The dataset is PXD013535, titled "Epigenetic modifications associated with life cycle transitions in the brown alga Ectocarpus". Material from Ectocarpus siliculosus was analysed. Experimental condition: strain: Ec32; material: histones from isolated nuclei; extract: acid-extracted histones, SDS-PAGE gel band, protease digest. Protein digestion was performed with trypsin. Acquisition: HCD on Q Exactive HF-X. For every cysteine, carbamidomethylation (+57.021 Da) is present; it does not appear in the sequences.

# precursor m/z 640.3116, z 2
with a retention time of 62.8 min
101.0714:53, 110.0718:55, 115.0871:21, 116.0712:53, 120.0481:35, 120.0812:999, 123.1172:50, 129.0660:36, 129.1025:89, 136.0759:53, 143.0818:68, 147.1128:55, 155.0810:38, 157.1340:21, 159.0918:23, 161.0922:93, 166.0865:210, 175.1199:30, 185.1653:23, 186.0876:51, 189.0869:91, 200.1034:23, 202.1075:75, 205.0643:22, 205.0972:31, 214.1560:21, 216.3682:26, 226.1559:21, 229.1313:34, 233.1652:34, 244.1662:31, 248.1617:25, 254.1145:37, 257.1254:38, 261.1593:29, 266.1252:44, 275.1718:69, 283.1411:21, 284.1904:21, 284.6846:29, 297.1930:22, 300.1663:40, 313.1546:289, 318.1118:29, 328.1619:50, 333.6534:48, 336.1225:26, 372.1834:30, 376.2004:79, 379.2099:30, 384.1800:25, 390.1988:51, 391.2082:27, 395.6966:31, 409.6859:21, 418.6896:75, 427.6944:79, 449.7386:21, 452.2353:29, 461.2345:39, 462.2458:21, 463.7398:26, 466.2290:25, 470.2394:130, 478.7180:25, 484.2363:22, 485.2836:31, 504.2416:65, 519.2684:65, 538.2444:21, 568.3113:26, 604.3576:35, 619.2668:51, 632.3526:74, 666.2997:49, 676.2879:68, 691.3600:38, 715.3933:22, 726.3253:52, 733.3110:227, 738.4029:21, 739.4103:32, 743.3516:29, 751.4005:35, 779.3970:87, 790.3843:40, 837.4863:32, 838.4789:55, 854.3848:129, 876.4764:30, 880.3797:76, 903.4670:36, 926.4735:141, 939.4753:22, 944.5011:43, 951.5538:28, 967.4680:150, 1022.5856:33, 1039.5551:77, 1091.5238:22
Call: STM[+15.9949]GPVHQIFF
Estimated confidence: very strong
Modifications: oxidation on M3
Molecular formula: C59H86N14O16S
Calculated mass: 1278.6067 Da
Precursor mass error: +1.5 ppm
Matched intensity: 43%
Backbone bonds with an ion: 7 of 10
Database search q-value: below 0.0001
Protein: 60S ribosomal protein L10A (Esi_0005_0219, D8LNU8)
Residues whose order the peaks leave open: S1-T2, G4-V6
Peak annotations: 101.0714 Q immonium, 110.0718 H immonium, 120.0812 F immonium, 161.0922 a2, 166.0865 y1, 189.0869 b2, 313.1546 y2, 318.1118 b3-H2O, 336.1225 b3, 379.2099 int(HQI), 391.2082 int(GPVH), 418.6896 b8-H2O++, 427.6944 b8++, 462.2458 int(PVHQ), 484.2363 b9++, 691.3600 y5, 726.3253 b7, 790.3843 b8-CH4SO, 854.3848 b8, 903.4670 b9-CH4SO, 939.4753 a9, 944.5011 y8, 967.4680 b9
Probable second peptide in the scan: GAGAAIVVYDITK (2+, m/z 639.36): 129.0660 b2, 147.1128 y1, 186.0876 b3, 248.1617 y2, 257.1254 b4, 328.1619 b5, 738.4029 y6